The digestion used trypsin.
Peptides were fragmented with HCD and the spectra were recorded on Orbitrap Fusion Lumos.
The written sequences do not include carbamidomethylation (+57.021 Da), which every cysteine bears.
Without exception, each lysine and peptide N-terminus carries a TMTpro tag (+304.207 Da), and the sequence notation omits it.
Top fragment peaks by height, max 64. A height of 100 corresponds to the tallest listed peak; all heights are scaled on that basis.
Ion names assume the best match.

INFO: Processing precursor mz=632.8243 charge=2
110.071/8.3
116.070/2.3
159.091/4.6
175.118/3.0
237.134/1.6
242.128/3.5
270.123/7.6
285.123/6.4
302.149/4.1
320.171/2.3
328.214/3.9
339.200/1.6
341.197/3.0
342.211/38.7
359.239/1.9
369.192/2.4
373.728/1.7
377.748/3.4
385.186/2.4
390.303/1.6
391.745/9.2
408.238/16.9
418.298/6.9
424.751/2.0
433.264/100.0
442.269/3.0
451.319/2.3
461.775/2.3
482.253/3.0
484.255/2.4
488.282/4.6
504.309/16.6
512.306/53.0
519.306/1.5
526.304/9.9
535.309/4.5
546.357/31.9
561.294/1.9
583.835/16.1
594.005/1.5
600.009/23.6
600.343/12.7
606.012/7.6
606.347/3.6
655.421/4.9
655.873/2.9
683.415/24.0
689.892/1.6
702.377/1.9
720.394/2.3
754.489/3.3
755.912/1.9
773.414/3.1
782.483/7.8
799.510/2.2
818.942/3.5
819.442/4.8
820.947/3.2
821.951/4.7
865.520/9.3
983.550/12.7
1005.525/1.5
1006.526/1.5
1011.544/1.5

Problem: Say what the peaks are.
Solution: b5-H3PO4++ (433.26), b2 (546.36), b3 (683.42), parent-H3PO4++ (583.84), b6-H3PO4++ (526.30), b5-H3PO4 (865.52), b4++ (391.75), H immonium (110.07), b4 (782.48), b1 (418.30), a3 (655.42), W immonium (159.09), y2 (302.15), a4 (754.49), b5++ (482.25), y3-H3PO4 (385.19), y4-H3PO4 (484.26), y1 (116.07), internal HV (237.13), a1 (390.30)

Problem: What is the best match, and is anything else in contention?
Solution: IQHVT(ph)WP
Estimated confidence: firm, 99%